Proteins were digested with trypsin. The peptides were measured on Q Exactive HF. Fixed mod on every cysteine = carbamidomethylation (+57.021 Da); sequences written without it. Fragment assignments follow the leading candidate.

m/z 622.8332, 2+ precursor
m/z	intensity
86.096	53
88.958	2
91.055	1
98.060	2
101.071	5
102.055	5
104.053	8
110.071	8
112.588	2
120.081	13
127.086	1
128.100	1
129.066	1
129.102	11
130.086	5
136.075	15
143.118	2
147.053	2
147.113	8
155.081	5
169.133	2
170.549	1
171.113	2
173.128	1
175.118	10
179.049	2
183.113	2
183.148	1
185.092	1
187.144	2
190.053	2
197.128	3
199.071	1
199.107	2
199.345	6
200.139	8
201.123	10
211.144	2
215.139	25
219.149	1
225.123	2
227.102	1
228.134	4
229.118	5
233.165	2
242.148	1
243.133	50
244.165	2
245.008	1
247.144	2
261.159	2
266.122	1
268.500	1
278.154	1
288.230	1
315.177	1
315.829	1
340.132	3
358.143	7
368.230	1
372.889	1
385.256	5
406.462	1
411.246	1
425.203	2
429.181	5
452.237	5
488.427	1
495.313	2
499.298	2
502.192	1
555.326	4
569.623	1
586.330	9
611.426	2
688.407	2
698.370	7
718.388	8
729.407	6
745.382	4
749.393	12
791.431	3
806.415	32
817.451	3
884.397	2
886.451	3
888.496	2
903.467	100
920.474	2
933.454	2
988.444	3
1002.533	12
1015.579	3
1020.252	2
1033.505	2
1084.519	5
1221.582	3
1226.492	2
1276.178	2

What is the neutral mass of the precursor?
Multiplying (m/z − 1.00728) by 2 gives a neutral mass of 1243.652 Da.

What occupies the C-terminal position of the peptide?
R (arginine).

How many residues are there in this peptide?
It contains 11 residues.

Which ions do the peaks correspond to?
175.118 -> y1+ +R, 385.256 -> y3+ +PI, 499.298 -> y4+ +N, 586.330 -> y5+ +S, 749.393 -> y6+ +Y, 806.415 -> y7+ +G, 903.467 -> y8+ +P, 452.237 -> y8++, 1002.533 -> y9+ +V, 243.133 -> b2+ +LE, 368.230 -> y3-NH3+, 225.123 -> b2-H2O+, 215.139 -> a2+, 127.086 -> internal PG-CO, 155.081 -> internal PG, 169.133 -> internal VP-CO, 183.148 -> internal PI-CO, 197.128 -> internal VP, 201.123 -> internal EV-CO, 211.144 -> internal PI, 229.118 -> internal EV, 86.096 -> L/I immonium, 102.055 -> E immonium, 136.075 -> Y immonium

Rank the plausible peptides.
LEVPGYSNPIR (prob. 0.99)